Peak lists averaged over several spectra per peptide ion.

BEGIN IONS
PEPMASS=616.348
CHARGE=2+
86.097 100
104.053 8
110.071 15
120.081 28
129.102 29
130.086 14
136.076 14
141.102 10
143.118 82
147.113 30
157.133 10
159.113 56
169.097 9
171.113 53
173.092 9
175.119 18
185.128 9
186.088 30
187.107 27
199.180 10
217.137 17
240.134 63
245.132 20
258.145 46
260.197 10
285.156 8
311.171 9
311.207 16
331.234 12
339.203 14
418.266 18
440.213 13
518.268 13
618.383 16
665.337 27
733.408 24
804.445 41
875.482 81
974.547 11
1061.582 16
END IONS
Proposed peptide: GLSVAADSLSAIK
P(correct): 99%
Molecular formula: C53H94N14O19; Matched intensity: 74%; Bonds covered: 10 of 12; Source protein: Formate acetyltransferase 1 (pflB, P09373)
Ion assignments: 86.10 = imm L/I, 143.12 = a2, 875.48 = y9, 240.13 = b3-H2O, 159.11 = internal SV-CO, 171.11 = b2, 258.15 = b3, 804.45 = y8, 147.11 = y1, 129.10 = y1-H2O, 187.11 = internal SV, 733.41 = y7, 418.27 = y4, 1061.58 = y11, 618.38 = y6, 130.09 = y1-NH3, 339.20 = b4-H2O, 331.23 = y3, 974.55 = y10, 157.13 = internal AI-CO, 260.20 = y2, 169.10 = internal SV-H2O, 185.13 = internal AI

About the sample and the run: This one is from Escherichia coli. The experiment used HCD for fragmentation.